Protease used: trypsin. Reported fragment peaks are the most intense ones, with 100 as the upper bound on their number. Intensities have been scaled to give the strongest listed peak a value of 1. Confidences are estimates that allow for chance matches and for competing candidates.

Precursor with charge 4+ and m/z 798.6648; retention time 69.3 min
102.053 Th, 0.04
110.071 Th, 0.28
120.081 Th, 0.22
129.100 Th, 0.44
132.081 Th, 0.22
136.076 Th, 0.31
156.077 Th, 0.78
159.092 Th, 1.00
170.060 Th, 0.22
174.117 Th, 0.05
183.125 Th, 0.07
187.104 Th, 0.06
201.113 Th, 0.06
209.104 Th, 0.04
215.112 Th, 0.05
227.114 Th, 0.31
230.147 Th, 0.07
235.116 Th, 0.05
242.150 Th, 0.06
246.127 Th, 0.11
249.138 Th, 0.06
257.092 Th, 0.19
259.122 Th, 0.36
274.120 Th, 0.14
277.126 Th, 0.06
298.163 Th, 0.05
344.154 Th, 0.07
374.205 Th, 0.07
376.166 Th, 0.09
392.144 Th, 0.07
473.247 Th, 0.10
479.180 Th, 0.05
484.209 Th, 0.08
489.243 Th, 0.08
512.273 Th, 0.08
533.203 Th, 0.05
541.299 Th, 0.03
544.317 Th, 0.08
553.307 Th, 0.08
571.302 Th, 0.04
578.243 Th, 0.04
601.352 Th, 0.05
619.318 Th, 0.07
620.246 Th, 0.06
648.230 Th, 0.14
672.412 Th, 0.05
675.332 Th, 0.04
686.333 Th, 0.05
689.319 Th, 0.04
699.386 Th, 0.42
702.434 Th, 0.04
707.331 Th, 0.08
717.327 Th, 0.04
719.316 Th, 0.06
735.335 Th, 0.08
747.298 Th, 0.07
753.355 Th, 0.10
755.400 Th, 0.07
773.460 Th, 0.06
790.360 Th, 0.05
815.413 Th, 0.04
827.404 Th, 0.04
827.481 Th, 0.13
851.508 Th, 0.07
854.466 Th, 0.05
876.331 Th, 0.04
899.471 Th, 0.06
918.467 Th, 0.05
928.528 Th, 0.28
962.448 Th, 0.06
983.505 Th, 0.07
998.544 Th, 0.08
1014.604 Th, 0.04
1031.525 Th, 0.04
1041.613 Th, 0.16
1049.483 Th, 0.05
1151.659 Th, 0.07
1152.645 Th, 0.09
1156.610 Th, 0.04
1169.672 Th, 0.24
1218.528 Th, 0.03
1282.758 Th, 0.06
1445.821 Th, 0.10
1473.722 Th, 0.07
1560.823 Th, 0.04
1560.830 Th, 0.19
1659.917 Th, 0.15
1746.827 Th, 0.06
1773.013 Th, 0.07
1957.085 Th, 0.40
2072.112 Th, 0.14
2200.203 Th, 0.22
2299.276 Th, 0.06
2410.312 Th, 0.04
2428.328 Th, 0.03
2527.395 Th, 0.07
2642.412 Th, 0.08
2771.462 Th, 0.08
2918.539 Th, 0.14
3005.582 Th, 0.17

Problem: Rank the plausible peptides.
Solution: WSFEDVEVKDPSLVDYIQITKPIYVAH (99%)

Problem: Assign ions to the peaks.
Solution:
ion	m/z
immonium H	110.071
immonium F	120.081
immonium Y	136.076
y1	156.077
immonium W	159.092
y2-H2O	209.104
y2	227.114
int(IQ)	242.150
a2	246.127
b2	274.120
int(FED)	392.144
int(SFED)	479.180
y4	489.243
int(PSLVD)	512.273
int(PIYVA)	544.317
y6	699.386
y7	827.481
y8	928.528
y9	1041.613
y10-H2O	1151.659
y10-NH3	1152.645
y10	1169.672
b10-NH3	1218.528
y11	1282.758
y12	1445.821
y14	1659.917
b15	1746.827
y15	1773.013
y17	1957.085
y18	2072.112
y19	2200.203
y20	2299.276
y21-H2O	2410.312
y21	2428.328
y22	2527.395
y23	2642.412
y24	2771.462
y25	2918.539
y26	3005.582